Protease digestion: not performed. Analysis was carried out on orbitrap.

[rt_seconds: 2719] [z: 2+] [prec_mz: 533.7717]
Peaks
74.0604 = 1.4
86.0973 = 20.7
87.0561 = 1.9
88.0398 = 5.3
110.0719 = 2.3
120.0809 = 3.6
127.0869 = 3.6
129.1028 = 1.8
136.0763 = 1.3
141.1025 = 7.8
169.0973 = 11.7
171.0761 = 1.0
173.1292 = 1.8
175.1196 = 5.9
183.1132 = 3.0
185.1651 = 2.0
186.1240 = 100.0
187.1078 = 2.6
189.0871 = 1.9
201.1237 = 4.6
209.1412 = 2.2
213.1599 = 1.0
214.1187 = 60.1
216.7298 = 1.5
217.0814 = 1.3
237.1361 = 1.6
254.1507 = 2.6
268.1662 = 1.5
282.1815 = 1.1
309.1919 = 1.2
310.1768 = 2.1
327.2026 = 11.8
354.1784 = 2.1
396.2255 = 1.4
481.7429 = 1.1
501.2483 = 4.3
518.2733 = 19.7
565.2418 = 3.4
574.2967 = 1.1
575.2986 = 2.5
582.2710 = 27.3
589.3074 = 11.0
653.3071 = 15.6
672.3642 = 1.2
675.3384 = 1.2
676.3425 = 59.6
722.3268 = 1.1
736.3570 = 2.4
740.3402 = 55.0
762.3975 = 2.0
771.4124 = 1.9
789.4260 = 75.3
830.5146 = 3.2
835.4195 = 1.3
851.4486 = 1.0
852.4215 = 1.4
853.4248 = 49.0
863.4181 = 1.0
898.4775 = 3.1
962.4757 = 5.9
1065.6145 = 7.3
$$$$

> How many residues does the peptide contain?
9 residues.

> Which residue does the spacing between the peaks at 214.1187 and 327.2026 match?
Measured gap 113.0839 versus residue mass 113.0841: a match to leucine or isoleucine (L/I).

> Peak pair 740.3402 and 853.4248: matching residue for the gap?
Subtraction gives 113.0846, which matches the residue mass of leucine or isoleucine (L/I) (113.0841).

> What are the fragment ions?
175.1196 -> y1; 582.2710 -> y4; 653.3071 -> y5; 740.3402 -> y6; 853.4248 -> y7; 214.1187 -> b2; 327.2026 -> b3; 518.2733 -> y4-CH4SO; 565.2418 -> y4-NH3; 589.3074 -> y5-CH4SO; 676.3425 -> y6-CH4SO; 722.3268 -> y6-H2O; 789.4260 -> y7-CH4SO; 835.4195 -> y7-H2O; 309.1919 -> b3-H2O; 310.1768 -> b3-NH3; 396.2255 -> b4-H2O; 87.0561 -> a1; 186.1240 -> a2; 141.1025 -> AP-CO internal; 169.0973 -> AP internal; 173.1292 -> IS-CO internal; 183.1132 -> IS-H2O internal; 185.1651 -> VI-CO internal; 201.1237 -> IS internal; 213.1599 -> VI internal; 86.0973 -> imm L/I; 136.0763 -> imm Y

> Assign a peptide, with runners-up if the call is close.
NVISAPYM(ox)R (almost certain, 99%)

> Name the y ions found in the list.
y1, y4, y5, y6 and y7.

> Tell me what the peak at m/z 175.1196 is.
mz=175.1196; ion=y1; description=the last residue (R), charge 1+

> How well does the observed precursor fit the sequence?
Calc. m/z 533.7711, error +1.1 ppm.

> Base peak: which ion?
The peak at m/z 186.1240 is a2: the first 2 residues (NV), charge 1+, minus CO.